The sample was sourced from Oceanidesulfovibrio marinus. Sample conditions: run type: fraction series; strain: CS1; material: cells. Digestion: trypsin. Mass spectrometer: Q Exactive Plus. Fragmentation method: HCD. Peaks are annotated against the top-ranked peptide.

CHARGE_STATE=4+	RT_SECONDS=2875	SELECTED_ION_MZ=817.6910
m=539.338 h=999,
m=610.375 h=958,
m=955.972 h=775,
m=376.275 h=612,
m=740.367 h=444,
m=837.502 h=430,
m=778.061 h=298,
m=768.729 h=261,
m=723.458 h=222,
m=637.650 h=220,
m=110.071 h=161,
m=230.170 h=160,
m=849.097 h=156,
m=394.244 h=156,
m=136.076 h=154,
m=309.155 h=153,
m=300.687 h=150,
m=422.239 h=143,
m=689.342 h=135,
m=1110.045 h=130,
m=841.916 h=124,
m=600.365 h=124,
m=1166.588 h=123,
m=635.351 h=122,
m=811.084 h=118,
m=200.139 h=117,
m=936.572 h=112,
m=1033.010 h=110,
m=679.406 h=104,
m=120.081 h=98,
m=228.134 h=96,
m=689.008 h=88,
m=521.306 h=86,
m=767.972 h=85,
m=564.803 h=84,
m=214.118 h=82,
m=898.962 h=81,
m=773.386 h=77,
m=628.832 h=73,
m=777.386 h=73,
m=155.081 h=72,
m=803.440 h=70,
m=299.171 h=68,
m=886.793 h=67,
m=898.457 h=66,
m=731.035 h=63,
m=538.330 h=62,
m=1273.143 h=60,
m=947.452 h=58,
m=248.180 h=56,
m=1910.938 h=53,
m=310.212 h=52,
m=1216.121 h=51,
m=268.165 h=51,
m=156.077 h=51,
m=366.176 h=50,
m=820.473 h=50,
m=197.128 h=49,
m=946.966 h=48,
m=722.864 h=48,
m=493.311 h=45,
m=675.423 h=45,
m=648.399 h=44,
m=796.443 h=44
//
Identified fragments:
| m/z | ion |
|---|---|
| 376.275 | y1 |
| 539.338 | y2 |
| 610.375 | y3 |
| 723.458 | y4 |
| 837.502 | y5 |
| 936.572 | y6 |
| 679.406 | y11^2 |
| 600.365 | b3 |
| 300.687 | b3^2 |
| 564.803 | b8^2 |
| 628.832 | b9^2 |
| 722.864 | b11^2 |
| 773.386 | b12^2 |
| 841.916 | b13^2 |
| 898.457 | b14^2 |
| 1910.938 | b15 |
| 955.972 | b15^2 |
| 637.650 | b15^3 |
| 1033.010 | b17^2 |
| 689.008 | b17^3 |
| 1110.045 | b19^2 |
| 740.367 | b19^3 |
| 1166.588 | b20^2 |
| 778.061 | b20^3 |
| 1216.121 | b21^2 |
| 811.084 | b21^3 |
| 1273.143 | b22^2 |
| 849.097 | b22^3 |
| 886.793 | b23^3 |
| 820.473 | y5-NH3 |
| 946.966 | b15-H2O^2 |
| 947.452 | b15-NH3^2 |
| 155.081 | internal-PG |
| 200.139 | internal-NL-CO |
| 214.118 | internal-VN |
| 228.134 | internal-NL |
| 268.165 | internal-PGL |
| 299.171 | internal-NLA |
| 309.155 | internal-PGPG |
| 366.176 | internal-HLD |
| 422.239 | internal-PGPGL |
| 521.306 | internal-PGPGLV |
| 110.071 | immonium H |
| 136.076 | immonium Y |
| 230.170 | tag ion |
| 689.342 | b17^3+i |
| 898.962 | b14^2+i |
Possible sequences:
1. (tmt)-RVDGVGWEQGMTHLDPGPGLVNLAYK(tmt) 99%
PTMs: a TMT 6/10/11-plex tag on the N-terminus and a TMT 6/10/11-plex tag on K26; Chemical formula: C141[13C]8H233N37[15N]2O41S; Backbone bonds with an ion: 16 of 25; Observed mass: 3266.735 Da; Residues the ladder does not order: R1-D3, G4-E8, G10-M11, P16-G17, P18-G19